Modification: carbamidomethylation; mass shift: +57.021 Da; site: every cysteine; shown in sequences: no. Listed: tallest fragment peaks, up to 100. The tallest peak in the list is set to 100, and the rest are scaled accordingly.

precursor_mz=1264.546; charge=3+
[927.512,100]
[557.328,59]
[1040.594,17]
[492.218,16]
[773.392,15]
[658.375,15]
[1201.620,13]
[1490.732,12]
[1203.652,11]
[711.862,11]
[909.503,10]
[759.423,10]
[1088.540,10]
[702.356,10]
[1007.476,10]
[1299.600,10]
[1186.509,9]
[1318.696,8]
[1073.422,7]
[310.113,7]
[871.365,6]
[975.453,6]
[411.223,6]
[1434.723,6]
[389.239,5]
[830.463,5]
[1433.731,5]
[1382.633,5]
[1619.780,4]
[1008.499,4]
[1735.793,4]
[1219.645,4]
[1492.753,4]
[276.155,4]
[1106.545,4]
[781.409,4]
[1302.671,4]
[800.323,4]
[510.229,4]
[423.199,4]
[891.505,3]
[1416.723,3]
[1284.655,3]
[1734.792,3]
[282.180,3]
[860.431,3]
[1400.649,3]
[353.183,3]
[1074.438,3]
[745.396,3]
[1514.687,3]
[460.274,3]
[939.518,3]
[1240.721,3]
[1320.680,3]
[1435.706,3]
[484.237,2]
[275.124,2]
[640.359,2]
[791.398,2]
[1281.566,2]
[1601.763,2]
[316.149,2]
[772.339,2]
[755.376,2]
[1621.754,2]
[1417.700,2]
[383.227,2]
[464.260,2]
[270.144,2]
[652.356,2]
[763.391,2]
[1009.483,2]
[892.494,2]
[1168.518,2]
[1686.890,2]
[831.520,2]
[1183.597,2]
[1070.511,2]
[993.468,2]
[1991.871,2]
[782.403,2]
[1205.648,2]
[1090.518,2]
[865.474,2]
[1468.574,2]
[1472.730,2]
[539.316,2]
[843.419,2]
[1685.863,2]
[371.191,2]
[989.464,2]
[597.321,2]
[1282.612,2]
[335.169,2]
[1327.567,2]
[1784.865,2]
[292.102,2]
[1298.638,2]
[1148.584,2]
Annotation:
276.16 y(2) +EK
389.24 y(3) +L
460.27 y(4) +A
557.33 y(5) +P
658.38 y(6) +T
759.42 y(7) +T
830.46 y(8) +A
927.51 y(9) +P
464.26 y(9)^2+
1040.59 y(10) +L
1203.65 y(11) +Y
1318.70 y(12) +D
1433.73 y(13) +D
1490.73 y(14) +G
1619.78 y(15) +E
1734.79 y(16) +D
310.11 b(3) +GHD
423.20 b(4) +L
800.32 b(7) +S[+79.9663]PL
871.37 b(8) +A
1073.42 b(10) +SD
1186.51 b(11) +I
1299.60 b(12) +L
1400.65 b(13) +T
1514.69 b(14) +N
539.32 y(5)-H2O
640.36 y(6)-H2O
909.50 y(9)-H2O
1472.73 y(14)-H2O
1601.76 y(15)-H2O
1991.87 y(19)-H2O
292.10 b(3)-H2O
492.22 b(5)-H3PO4
702.36 b(7)-H3PO4
773.39 b(8)-H3PO4
860.43 b(9)-H3PO4
975.45 b(10)-H3PO4
1088.54 b(11)-H3PO4
1201.62 b(12)-H3PO4
1281.57 b(12)-H2O
1302.67 b(13)-H3PO4
1382.63 b(13)-H2O
1416.72 b(14)-H3PO4
772.34 a(7)
270.14 PAT internal
282.18 PLA internal
316.15 SDI internal
371.19 PATT internal
383.23 LPAT internal
411.22 PALE internal
484.24 PLASD internal
597.32 PLASDI internal
1434.72 y(13) isotope
1735.79 y(16) isotope
Rank 1: GHDLS[+79.9663]PLASDILTNTS[+79.9663]GSMDEGDDYLPATTPALEK
Conf.: 40%
Close rivals: GHDLS[+79.9663]PLASDILTNTSGS[+79.9663]MDEGDDYLPATTPALEK (40%); GHDLS[+79.9663]PLASDILTNT[+79.9663]SGSMDEGDDYLPATTPALEK (20%)

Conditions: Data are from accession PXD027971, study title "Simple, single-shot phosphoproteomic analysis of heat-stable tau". Species in the dataset: Macaca mulatta and Rattus norvegicus. Conditions of this sample: material: dorsolateral prefrontal cortex; time: 25.3 years of age; age group: aged; extract: heat-stable fraction, TiO2 phosphopeptide enrichment. Digestion of the proteins employed trypsin. The data come from Q Exactive.